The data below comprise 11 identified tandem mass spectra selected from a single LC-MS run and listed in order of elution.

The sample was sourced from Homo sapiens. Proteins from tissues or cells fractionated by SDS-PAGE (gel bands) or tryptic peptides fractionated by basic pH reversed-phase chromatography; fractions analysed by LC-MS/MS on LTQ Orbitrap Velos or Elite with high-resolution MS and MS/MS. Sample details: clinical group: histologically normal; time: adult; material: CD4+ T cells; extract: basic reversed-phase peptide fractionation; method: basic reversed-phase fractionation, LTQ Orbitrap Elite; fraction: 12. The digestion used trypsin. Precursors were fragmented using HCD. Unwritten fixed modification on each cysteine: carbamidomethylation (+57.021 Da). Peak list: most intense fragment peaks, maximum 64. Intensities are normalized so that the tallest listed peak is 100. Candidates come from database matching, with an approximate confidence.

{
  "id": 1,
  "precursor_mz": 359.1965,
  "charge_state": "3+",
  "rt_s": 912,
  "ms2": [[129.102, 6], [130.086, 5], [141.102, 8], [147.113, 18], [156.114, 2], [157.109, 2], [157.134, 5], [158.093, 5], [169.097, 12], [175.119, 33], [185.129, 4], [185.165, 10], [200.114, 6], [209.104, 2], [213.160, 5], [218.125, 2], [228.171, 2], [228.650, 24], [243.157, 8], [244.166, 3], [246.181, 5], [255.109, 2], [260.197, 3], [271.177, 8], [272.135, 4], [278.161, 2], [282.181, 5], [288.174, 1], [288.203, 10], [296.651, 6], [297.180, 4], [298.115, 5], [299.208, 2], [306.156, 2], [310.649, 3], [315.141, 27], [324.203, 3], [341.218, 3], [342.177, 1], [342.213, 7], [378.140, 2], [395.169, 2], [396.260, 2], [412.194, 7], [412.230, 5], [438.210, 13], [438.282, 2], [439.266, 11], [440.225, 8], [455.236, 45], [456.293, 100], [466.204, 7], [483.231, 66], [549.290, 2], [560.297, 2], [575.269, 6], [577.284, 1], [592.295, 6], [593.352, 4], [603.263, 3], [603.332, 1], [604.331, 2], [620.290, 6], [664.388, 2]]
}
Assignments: 141.102 -> internal-PA-CO | 157.109 -> y1-H2O | 157.134 -> internal-AL-CO | 158.093 -> y1-NH3 | 169.097 -> internal-PA | 175.119 -> y1 | 185.129 -> internal-AL | 200.114 -> b1 | 209.104 -> internal-AH | 228.650 -> y4++ | 271.177 -> y2-NH3 | 282.181 -> internal-PAL | 288.203 -> y2 | 297.180 -> y5++ | 298.115 -> b2-NH3 | 306.156 -> internal-PAH | 310.649 -> b5++ | 315.141 -> b2 | 342.213 -> y3-NH3 | 395.169 -> b3-NH3 | 412.194 -> b3 | 438.282 -> y4-H2O | 439.266 -> y4-NH3 | 455.236 -> a4 | 456.293 -> y4 | 466.204 -> b4-NH3 | 483.231 -> b4 | 592.295 -> a5 | 593.352 -> y5 | 603.263 -> b5-NH3 | 620.290 -> b5 | 664.388 -> y6
Peptide matches:
  (+43.01)-RDPAHPALR (0.99)
Mass error: -0.6 ppm
Backbone bonds with an ion: 7 of 8

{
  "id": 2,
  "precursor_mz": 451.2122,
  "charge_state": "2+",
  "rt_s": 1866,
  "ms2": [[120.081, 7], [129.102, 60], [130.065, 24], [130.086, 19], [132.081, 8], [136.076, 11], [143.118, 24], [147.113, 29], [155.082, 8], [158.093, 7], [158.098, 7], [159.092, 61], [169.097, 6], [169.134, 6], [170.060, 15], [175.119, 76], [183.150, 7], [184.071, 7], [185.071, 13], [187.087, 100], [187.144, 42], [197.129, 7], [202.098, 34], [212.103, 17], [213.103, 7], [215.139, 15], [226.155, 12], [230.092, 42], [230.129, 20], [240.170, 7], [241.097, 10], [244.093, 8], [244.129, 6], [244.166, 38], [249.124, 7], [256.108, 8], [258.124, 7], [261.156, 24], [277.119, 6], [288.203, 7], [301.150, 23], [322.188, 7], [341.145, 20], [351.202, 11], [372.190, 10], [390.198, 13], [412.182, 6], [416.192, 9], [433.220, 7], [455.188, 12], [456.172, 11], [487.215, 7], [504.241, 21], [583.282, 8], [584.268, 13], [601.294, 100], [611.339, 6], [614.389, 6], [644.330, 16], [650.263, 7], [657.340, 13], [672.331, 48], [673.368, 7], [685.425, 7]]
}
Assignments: 129.102 -> y1-H2O | 130.086 -> y1-NH3 | 147.113 -> y1 | 159.092 -> imm(W) | 202.098 -> a1 | 230.092 -> b1 | 244.129 -> y2-NH3 | 261.156 -> y2 | 301.150 -> y5++ | 341.145 -> internal-PNE | 372.190 -> y3-H2O | 390.198 -> y3 | 412.182 -> internal-APNE | 455.188 -> internal-PNEN | 487.215 -> y4-NH3 | 504.241 -> y4 | 583.282 -> y5-H2O | 584.268 -> y5-NH3 | 601.294 -> y5 | 672.331 -> y6
Peptide matches:
  (+43.01)-WAPNENK (0.99)
Mass error: +1.0 ppm
Backbone bonds with an ion: 6 of 6

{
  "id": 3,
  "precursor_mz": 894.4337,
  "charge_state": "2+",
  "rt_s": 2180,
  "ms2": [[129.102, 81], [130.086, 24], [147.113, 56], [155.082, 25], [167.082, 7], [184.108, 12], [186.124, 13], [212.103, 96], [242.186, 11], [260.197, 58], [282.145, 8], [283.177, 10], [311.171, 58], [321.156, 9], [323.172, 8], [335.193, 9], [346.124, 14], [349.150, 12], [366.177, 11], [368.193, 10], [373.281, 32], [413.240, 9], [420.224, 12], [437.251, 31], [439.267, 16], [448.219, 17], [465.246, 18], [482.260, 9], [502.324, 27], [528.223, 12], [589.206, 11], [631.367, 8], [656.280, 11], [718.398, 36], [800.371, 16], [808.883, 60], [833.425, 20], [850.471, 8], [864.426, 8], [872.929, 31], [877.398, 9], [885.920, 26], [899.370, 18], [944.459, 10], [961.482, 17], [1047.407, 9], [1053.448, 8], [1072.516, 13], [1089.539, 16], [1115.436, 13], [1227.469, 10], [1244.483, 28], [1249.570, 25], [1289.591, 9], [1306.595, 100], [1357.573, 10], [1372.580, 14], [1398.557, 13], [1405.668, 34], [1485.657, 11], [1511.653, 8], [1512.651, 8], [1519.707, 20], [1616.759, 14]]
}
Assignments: 129.102 -> y1-H2O | 130.086 -> y1-NH3 | 147.113 -> y1 | 184.108 -> internal-PN-CO | 212.103 -> internal-PN | 242.186 -> y2-H2O | 260.197 -> y2 | 311.171 -> internal-PNV | 346.124 -> internal-SEE | 366.177 -> b3-NH3 | 368.193 -> internal-PNVG | 373.281 -> y3 | 465.246 -> b4-NH3 | 502.324 -> y4 | 528.223 -> internal-PNVGC | 631.367 -> y5 | 656.280 -> internal-PNVGCQ | 718.398 -> y6 | 800.371 -> y14-NH3++ | 808.883 -> y14++ | 833.425 -> y7 | 885.920 -> prec-NH3++ | 944.459 -> y8-NH3 | 961.482 -> y8 | 1053.448 -> b9-NH3 | 1072.516 -> y9-NH3 | 1089.539 -> y9 | 1249.570 -> y10 | 1306.595 -> y11 | 1398.557 -> b12-NH3 | 1405.668 -> y12 | 1511.653 -> b13-NH3 | 1512.651 -> b13-NH3 M+1 | 1519.707 -> y13 | 1616.759 -> y14
Peptide matches:
  (+43.01)-KPNVGCQQDSEELLK (0.99)
Mass error: +0.5 ppm
Backbone bonds with an ion: 14 of 14

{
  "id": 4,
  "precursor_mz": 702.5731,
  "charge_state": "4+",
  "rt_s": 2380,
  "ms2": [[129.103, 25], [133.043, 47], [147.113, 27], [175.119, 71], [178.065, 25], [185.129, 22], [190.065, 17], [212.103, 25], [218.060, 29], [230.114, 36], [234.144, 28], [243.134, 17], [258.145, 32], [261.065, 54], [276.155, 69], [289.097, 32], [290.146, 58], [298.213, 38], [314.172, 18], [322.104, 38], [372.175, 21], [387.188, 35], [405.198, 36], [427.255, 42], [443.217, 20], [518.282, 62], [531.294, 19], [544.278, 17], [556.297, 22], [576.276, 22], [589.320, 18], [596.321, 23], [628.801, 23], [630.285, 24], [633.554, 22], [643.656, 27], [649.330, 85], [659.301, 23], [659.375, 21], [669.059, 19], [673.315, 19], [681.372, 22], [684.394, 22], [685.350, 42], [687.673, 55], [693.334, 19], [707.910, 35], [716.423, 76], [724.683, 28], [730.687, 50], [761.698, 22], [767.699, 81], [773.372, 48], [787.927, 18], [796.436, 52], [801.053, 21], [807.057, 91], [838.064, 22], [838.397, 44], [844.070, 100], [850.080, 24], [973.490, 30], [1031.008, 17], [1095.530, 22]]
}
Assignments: 133.043 -> imm(C(cam)) | 175.119 -> y1 | 261.065 -> b2 | 531.294 -> y13+++ | 649.330 -> y16+++ | 687.673 -> y17+++ | 707.910 -> y12-NH3++ | 716.423 -> y12++ | 730.687 -> y18+++ | 773.372 -> y19+++ | 787.927 -> y13-NH3++ | 796.436 -> y13++ | 807.057 -> y20+++ | 973.490 -> y16++ | 1031.008 -> y17++ | 1095.530 -> y18++
Peptide matches:
  (+43.01)-GCQTQEDCGHCPICLRPPRPGLR (0.90)
Mass error: +0.0 ppm
Backbone bonds with an ion: 9 of 22

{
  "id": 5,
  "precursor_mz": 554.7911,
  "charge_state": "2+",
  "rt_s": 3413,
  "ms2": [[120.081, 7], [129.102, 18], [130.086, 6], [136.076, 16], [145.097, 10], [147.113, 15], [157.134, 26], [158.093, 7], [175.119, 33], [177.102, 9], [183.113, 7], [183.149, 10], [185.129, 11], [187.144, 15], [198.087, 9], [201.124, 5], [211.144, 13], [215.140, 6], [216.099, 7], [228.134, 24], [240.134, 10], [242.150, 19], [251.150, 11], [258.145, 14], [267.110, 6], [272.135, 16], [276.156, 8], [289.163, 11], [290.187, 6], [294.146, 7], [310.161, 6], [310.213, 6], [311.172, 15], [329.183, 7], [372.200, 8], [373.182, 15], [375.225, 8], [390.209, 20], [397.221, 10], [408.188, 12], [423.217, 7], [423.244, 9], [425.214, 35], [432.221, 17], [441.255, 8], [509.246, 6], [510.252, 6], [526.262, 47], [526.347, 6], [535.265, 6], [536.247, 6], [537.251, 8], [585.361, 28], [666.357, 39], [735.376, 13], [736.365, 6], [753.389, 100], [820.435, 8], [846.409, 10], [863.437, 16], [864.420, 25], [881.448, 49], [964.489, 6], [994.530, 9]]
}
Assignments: 136.076 -> imm(Y) | 158.093 -> y1-NH3 | 175.119 -> y1 | 183.113 -> internal-SL-H2O | 198.087 -> internal-QS-H2O | 201.124 -> internal-SL | 216.099 -> internal-QS | 228.134 -> b2 | 242.150 -> internal-LQ | 272.135 -> y2-NH3 | 289.163 -> y2 | 311.172 -> internal-LQS-H2O | 329.183 -> internal-LQS | 372.200 -> y3-H2O | 373.182 -> y3-NH3 | 390.209 -> y3 | 425.214 -> b4-H2O | 432.221 -> y7-H2O++ | 535.265 -> y4-H2O | 536.247 -> y4-NH3 | 666.357 -> y5 | 735.376 -> y6-H2O | 736.365 -> y6-NH3 | 753.389 -> y6 | 863.437 -> y7-H2O | 864.420 -> y7-NH3 | 881.448 -> y7 | 994.530 -> y8
Peptide matches:
  (+43.01)-ALQSLYTNR (0.99)
Mass error: +0.3 ppm
Backbone bonds with an ion: 7 of 8

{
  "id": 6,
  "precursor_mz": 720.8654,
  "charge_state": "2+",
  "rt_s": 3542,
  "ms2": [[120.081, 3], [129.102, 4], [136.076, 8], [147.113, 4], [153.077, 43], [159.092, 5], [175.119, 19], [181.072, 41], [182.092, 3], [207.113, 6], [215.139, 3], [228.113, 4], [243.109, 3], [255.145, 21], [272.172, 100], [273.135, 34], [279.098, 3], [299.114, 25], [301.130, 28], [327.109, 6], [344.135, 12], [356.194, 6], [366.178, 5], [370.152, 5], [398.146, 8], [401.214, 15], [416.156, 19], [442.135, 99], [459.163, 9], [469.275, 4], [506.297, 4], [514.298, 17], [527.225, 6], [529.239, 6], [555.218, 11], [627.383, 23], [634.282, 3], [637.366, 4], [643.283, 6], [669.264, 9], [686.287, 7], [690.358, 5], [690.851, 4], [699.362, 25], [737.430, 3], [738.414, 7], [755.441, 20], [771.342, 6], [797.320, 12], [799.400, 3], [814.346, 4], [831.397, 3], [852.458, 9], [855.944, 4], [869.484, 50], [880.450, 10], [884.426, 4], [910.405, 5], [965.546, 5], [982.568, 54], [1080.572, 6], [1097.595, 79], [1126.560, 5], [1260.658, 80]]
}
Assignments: 136.076 -> imm(Y) | 153.077 -> a1 | 175.119 -> y1 | 181.072 -> b1 | 243.109 -> internal-NQ | 255.145 -> y2-NH3 | 272.172 -> y2 | 279.098 -> internal-YD | 344.135 -> b2 | 356.194 -> internal-LNQ | 401.214 -> y3 | 459.163 -> b3 | 469.275 -> internal-LNQL | 514.298 -> y4 | 627.383 -> y5 | 669.264 -> b5-NH3 | 686.287 -> b5 | 737.430 -> y6-H2O | 738.414 -> y6-NH3 | 755.441 -> y6 | 797.320 -> b6-NH3 | 814.346 -> b6 | 852.458 -> y7-NH3 | 869.484 -> y7 | 910.405 -> b7-NH3 | 965.546 -> y8-NH3 | 982.568 -> y8 | 1080.572 -> y9-NH3 | 1097.595 -> y9 | 1260.658 -> y10
Peptide matches:
  (+43.01)-HYDLNQLLEPR (0.99)
Mass error: +0.4 ppm
Backbone bonds with an ion: 10 of 10

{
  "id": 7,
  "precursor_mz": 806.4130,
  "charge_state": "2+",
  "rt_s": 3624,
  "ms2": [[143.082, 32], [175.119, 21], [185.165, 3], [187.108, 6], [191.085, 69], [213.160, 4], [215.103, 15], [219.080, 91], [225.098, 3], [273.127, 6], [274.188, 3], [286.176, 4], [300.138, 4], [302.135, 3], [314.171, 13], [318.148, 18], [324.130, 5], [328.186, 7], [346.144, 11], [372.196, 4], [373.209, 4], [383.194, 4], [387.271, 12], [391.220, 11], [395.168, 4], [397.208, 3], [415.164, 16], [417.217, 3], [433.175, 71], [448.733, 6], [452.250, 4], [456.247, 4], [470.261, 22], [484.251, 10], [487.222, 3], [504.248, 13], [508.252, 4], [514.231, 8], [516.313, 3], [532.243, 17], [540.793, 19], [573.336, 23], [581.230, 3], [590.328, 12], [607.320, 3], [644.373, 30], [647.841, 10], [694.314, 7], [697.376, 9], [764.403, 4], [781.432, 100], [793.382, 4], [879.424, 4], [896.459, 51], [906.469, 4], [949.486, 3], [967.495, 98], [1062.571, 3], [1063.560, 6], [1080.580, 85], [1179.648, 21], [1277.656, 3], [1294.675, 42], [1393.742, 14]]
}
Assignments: 175.119 -> y1 | 185.165 -> internal-VL-CO | 187.108 -> internal-VD-CO | 191.085 -> a2 | 213.160 -> internal-VL | 215.103 -> internal-VD | 219.080 -> b2 | 274.188 -> y2 | 300.138 -> b3-H2O | 314.171 -> internal-VDV | 318.148 -> b3 | 324.130 -> internal-ADH | 328.186 -> internal-DVL | 346.144 -> internal-MVD | 387.271 -> y3 | 391.220 -> y7++ | 395.168 -> internal-ADHA | 415.164 -> b4-H2O | 433.175 -> b4 | 448.733 -> y8++ | 484.251 -> y9++ | 504.248 -> a5 | 514.231 -> b5-H2O | 516.313 -> y4 | 532.243 -> b5 | 540.793 -> y10++ | 573.336 -> y5 | 590.328 -> y11++ | 644.373 -> y6 | 647.841 -> y12++ | 697.376 -> y13++ | 764.403 -> y7-NH3 | 781.432 -> y7 | 879.424 -> y8-NH3 | 896.459 -> y8 | 949.486 -> y9-H2O | 967.495 -> y9 | 1062.571 -> y10-H2O | 1063.560 -> y10-NH3 | 1080.580 -> y10 | 1179.648 -> y11 | 1277.656 -> y12-NH3 | 1294.675 -> y12 | 1393.742 -> y13
Peptide matches:
  SMVDVLADHAGELVR (0.99)
Mass error: +1.7 ppm
Backbone bonds with an ion: 13 of 14

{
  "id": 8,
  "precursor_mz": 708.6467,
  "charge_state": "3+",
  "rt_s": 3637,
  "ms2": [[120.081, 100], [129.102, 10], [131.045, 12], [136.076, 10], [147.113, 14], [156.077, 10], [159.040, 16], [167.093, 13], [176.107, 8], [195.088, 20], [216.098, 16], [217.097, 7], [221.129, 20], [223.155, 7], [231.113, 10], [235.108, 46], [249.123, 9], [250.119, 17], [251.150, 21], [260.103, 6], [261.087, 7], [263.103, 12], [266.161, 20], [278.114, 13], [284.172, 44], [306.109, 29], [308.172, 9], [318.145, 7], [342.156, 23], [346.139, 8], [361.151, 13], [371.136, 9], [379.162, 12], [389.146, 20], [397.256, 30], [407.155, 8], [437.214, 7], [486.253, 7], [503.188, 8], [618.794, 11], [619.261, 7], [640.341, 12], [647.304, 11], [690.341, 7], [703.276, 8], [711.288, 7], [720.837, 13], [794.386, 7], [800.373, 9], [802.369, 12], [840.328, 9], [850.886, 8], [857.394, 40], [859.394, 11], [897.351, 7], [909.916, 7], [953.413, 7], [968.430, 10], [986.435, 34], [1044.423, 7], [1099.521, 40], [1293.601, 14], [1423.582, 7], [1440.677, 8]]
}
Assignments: 120.081 -> imm(F) | 129.102 -> y1-H2O | 131.045 -> a1 | 136.076 -> imm(Y) | 147.113 -> y1 | 159.040 -> b1 | 167.093 -> internal-GH-CO | 195.088 -> internal-GH | 216.098 -> internal-TN | 221.129 -> internal-FT-CO | 223.155 -> internal-HL-CO | 231.113 -> internal-FT-H2O | 249.123 -> internal-FT | 251.150 -> internal-HL | 266.161 -> y2-H2O | 278.114 -> a2 | 284.172 -> y2 | 306.109 -> b2 | 308.172 -> internal-GHL | 342.156 -> internal-FGH | 379.162 -> a3 | 389.146 -> b3-H2O | 397.256 -> y3 | 407.155 -> b3 | 437.214 -> internal-GHLE | 503.188 -> b4-H2O | 618.794 -> y11++ | 640.341 -> y6 | 647.304 -> y12++ | 720.837 -> y13++ | 800.373 -> y7 | 802.369 -> y14++ | 850.886 -> y15-NH3++ | 857.394 -> y8 | 859.394 -> y15++ | 909.916 -> y16++ | 968.430 -> y9-H2O | 986.435 -> y9 | 1099.521 -> y10 | 1293.601 -> y12 | 1440.677 -> y13
Peptide matches:
  (+43.01)-DFTNYFGHLEGCGADLHK (0.99)
Mass error: +0.7 ppm
Backbone bonds with an ion: 15 of 17

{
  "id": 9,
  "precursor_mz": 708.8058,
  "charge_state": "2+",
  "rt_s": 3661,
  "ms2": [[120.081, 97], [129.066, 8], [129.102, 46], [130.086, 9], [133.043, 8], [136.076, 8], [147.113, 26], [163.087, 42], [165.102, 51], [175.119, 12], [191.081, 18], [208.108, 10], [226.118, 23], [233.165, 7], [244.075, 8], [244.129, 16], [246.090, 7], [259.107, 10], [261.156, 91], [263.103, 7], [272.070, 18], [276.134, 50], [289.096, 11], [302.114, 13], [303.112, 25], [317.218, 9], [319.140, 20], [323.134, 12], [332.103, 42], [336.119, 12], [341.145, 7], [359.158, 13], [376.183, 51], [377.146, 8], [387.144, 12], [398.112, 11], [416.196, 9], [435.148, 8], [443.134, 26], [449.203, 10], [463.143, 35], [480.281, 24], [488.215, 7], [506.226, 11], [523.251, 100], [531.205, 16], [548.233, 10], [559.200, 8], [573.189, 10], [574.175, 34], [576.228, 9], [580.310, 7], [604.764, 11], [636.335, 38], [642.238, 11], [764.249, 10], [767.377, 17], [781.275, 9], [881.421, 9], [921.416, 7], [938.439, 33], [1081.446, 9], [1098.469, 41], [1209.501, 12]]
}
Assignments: 120.081 -> imm(F) | 129.102 -> y1-H2O | 130.086 -> y1-NH3 | 133.043 -> imm(C(cam)) | 147.113 -> y1 | 163.087 -> a1 | 191.081 -> b1 | 244.129 -> y2-NH3 | 246.090 -> internal-NM | 261.156 -> y2 | 263.103 -> internal-FD | 289.096 -> internal-QC | 302.114 -> b2-NH3 | 303.112 -> internal-GNM | 319.140 -> b2 | 332.103 -> internal-CGN | 359.158 -> y3-NH3 | 376.183 -> y3 | 377.146 -> internal-FDN | 416.196 -> internal-GNMI | 463.143 -> internal-CGNM | 506.226 -> y4-NH3 | 523.251 -> y4 | 604.764 -> y10-H2O++ | 636.335 -> y5 | 764.249 -> b6-NH3 | 767.377 -> y6 | 781.275 -> b6 | 881.421 -> y7 | 921.416 -> y8-NH3 | 938.439 -> y8 | 1081.446 -> y9-NH3 | 1098.469 -> y9 | 1209.501 -> y10-NH3
Peptide matches:
  (+43.01)-FQCGNMIFDNK (0.99)
Mass error: +0.6 ppm
Backbone bonds with an ion: 10 of 10

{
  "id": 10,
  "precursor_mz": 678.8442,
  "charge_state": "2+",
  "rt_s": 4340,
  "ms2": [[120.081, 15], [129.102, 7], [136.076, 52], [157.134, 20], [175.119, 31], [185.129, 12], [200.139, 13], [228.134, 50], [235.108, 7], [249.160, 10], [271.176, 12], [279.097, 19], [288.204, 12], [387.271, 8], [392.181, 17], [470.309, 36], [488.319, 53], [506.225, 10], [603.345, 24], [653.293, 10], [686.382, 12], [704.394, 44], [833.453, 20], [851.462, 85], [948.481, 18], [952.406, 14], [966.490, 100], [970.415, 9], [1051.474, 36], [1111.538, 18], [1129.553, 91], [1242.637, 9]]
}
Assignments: 120.081 -> imm(F) | 136.076 -> imm(Y) | 175.119 -> y1 | 200.139 -> a2 | 228.134 -> b2 | 271.176 -> y2-NH3 | 279.097 -> internal-YD | 288.204 -> y2 | 387.271 -> y3 | 392.181 -> internal-IYD | 470.309 -> y4-H2O | 488.319 -> y4 | 506.225 -> b4 | 603.345 -> y5 | 653.293 -> b5 | 686.382 -> y6-H2O | 704.394 -> y6 | 833.453 -> y7-H2O | 851.462 -> y7 | 948.481 -> y8-H2O | 952.406 -> b8-H2O | 966.490 -> y8 | 970.415 -> b8 | 1051.474 -> b9-H2O | 1111.538 -> y9-H2O | 1129.553 -> y9 | 1242.637 -> y10
Peptide matches:
  (+43.01)-AIYDFTDTVIR (0.99)
Mass error: +1.3 ppm
Backbone bonds with an ion: 10 of 10

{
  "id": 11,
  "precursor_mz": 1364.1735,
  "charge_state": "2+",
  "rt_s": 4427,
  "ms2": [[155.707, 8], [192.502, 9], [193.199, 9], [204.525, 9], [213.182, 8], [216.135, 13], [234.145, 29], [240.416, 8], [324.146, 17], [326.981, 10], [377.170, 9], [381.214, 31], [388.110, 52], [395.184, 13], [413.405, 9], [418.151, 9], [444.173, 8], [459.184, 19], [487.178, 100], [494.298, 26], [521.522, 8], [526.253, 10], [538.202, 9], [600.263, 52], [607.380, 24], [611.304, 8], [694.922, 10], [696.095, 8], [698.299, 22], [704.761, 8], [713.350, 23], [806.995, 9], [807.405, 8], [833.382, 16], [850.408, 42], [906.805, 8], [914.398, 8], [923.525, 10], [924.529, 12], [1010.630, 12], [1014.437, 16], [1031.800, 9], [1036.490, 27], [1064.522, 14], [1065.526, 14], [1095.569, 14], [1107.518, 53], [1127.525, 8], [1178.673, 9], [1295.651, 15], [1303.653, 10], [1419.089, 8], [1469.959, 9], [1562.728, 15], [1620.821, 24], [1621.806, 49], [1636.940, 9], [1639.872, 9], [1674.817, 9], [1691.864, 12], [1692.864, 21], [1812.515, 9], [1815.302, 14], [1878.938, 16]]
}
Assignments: 216.135 -> y2-H2O | 234.145 -> y2 | 324.146 -> internal-HW | 381.214 -> y3 | 388.110 -> b3 | 395.184 -> internal-HWA | 459.184 -> a4 | 487.178 -> b4 | 494.298 -> y4 | 526.253 -> internal-PVEEA | 600.263 -> b5 | 607.380 -> y5 | 713.350 -> b6 | 833.382 -> b7-NH3 | 850.408 -> b7 | 923.525 -> y8 | 1036.490 -> b8 | 1064.522 -> y19++ | 1095.569 -> y10 | 1107.518 -> b9 | 1295.651 -> y12 | 1303.653 -> b11 | 1620.821 -> y15 | 1674.817 -> y16-NH3 | 1691.864 -> y16 | 1692.864 -> y16 M+1
Peptide matches:
  (+43.01)-DNDVLLHWAPVEEAGDSTQILFSK (0.99)
Mass error: +5.0 ppm
Backbone bonds with an ion: 15 of 23